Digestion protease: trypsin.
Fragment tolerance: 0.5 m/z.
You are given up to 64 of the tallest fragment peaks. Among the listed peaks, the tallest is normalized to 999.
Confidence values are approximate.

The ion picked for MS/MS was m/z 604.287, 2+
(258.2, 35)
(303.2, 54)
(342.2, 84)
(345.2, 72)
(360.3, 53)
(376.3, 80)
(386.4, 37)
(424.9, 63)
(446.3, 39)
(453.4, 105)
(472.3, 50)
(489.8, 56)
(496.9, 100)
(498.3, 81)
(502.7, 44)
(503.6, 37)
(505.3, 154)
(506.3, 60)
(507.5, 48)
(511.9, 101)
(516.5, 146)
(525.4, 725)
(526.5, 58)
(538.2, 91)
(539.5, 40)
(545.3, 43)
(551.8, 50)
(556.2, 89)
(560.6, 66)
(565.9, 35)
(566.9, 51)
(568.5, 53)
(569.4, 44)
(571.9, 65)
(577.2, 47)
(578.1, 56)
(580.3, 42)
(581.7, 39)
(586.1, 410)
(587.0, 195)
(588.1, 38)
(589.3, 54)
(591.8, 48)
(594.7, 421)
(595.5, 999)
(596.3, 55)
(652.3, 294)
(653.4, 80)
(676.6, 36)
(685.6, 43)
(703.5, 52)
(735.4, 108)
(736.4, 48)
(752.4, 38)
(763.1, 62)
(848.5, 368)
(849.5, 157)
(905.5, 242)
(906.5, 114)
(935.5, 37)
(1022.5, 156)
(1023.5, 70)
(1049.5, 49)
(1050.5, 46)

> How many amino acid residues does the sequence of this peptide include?
The peptide is 12 residues long.

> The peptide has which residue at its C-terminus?
Arginine (R)

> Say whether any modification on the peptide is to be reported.
Negative.

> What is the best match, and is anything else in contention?
- SAGSGPVFENSR, secure, 99%

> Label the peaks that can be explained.
376.3 is y3 | 505.3 is y4 | 652.3 is y5 | 848.5 is y7 | 905.5 is y8 | 453.4 is y8++ | 496.9 is y9++ | 1049.5 is y10 | 525.4 is y10++ | 303.2 is b4 | 360.3 is b5 | 556.2 is b7 | 703.5 is b8 | 516.5 is y10-H2O++ | 342.2 is b5-H2O | 538.2 is b7-H2O | 595.5 is prec-H2O++ | 506.3 is y4 isotope | 653.4 is y5 isotope | 849.5 is y7 isotope | 906.5 is y8 isotope